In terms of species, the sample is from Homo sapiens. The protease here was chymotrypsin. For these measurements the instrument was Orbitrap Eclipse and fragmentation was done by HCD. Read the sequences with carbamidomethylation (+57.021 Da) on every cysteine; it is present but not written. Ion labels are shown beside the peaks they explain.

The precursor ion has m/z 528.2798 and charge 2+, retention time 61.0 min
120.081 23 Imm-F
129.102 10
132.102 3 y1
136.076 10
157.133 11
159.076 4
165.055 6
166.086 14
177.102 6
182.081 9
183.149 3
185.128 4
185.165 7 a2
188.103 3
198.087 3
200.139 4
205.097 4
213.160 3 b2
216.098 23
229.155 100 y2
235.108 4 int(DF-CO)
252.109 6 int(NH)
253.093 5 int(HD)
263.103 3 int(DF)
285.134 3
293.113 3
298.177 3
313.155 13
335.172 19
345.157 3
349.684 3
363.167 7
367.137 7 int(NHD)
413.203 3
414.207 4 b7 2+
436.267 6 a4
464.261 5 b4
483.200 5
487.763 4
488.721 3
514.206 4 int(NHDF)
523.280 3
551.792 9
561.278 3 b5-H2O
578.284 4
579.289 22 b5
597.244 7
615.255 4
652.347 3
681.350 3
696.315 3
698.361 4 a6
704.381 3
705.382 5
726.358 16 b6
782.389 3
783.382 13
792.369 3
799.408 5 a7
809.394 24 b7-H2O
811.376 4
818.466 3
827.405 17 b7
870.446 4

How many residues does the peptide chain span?
A total of 9 residues.

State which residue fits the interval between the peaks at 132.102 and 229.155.
That is a gap of 97.053, so it matches proline (P) (residue mass 97.053).

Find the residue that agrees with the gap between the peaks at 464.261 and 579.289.
A gap of 115.028 fits aspartate (D), residue mass 115.027.

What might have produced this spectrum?
LVNHDFTPL, probability 99%

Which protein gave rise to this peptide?
ER lumen protein-retaining receptor 1 (KDELR1, P24390), residues 108 to 116.

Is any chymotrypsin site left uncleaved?
Count: 2. Location: after L1 and F6.